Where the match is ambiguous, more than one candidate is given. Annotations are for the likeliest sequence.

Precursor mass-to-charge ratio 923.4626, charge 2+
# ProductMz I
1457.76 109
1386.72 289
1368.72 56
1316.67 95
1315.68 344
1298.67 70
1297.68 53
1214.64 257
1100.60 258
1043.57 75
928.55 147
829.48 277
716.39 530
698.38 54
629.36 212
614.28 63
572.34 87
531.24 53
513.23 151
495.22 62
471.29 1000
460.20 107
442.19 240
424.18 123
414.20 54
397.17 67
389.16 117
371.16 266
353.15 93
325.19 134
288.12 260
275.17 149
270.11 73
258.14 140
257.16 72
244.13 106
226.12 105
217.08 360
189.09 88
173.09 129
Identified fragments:
- 173.09: int. AT
- 189.09: a2
- 217.08: b2
- 226.12: int. ATA-H2O
- 244.13: int. ATA
- 257.16: y2-H2O
- 258.14: y2-NH3
- 270.11: b3-H2O
- 275.17: y2
- 288.12: b3
- 325.19: int. PVQ
- 371.16: b4-H2O
- 389.16: b4
- 442.19: b5-H2O
- 460.20: b5
- 471.29: y4
- 513.23: b6-H2O
- 531.24: b6
- 572.34: y5
- 614.28: b7-H2O
- 629.36: y6
- 698.38: y7-H2O
- 716.39: y7
- 829.48: y8
- 928.55: y9
- 1043.57: y10
- 1100.60: y11
- 1214.64: y12
- 1297.68: y13-H2O
- 1298.67: y13-NH3
- 1315.68: y13
- 1368.72: y14-H2O
- 1386.72: y14
- 1457.76: y15
Putative peptide: SEATAATNGDVISGTPVQK
Chance of being right: 99%
Alternatives: none
Modifications: none
Molecular formula: C76H128N22O31
Error: -0.5 ppm
Neutral mass: 1844.911 Da
Order taken from the database: S1-E2, P16-V17, Q18-K19

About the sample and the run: Sample conditions: run type: standard. Note that fragmentation was by HCD. Origin: chemical peptide synthesis.